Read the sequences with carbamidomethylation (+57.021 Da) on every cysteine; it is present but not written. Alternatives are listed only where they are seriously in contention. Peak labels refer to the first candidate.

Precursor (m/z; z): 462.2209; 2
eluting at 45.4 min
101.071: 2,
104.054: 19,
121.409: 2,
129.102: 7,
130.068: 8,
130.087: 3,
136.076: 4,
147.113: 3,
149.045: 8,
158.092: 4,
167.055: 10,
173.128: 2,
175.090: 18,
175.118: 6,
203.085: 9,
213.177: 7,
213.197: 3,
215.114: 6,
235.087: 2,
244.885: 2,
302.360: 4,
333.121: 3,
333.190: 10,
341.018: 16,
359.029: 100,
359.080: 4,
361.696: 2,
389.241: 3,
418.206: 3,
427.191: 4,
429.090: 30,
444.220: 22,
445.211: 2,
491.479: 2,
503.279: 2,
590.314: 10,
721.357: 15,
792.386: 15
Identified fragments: imm(M) 104.054, y1-H2O 129.102, y1-NH3 130.087, y1 147.113, a2 175.090, b2 203.085, int(MSN) 333.121, y3 389.241, y4 503.279, y5 590.314, y6 721.357, y7 792.386
Putative peptide: MAMSNLEK
ID confidence: 99%
Not ruled out: nothing close
Elemental formula: C37H66N10O13S2
Calculated mass: 922.4252 Da
Mass error: +2.2 ppm
Intensity explained: 29%
Bond coverage: 6 of 7
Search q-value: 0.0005
From protein: Peroxisomal acyl-coenzyme A thioester hydrolase 1 (TES1, P41903)
Stretches of unproven order: L6-E7

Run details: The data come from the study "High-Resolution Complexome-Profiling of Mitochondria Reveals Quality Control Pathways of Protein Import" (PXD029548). The biological material was derived from Saccharomyces cerevisiae. Complexome profiling of yeast mitochondria: digitonin-solubilised mitochondrial protein assemblies were separated by blue native gel electrophoresis, the gel lane was cryo-sliced into 0.3 mm slices and each slice was analysed by quantitative LC-MS to build abundance-mass profiles for the mitochondrial proteome. The profiles were used to find assemblies and quality-control factors at the protein import gate. Recorded for this sample: material: isolated mitochondria; extract: digitonin-solubilised protein complexes, blue native gel slice; fraction: gel slice 113. Proteolysis was carried out with trypsin. These spectra were measured on Orbitrap Exploris 480.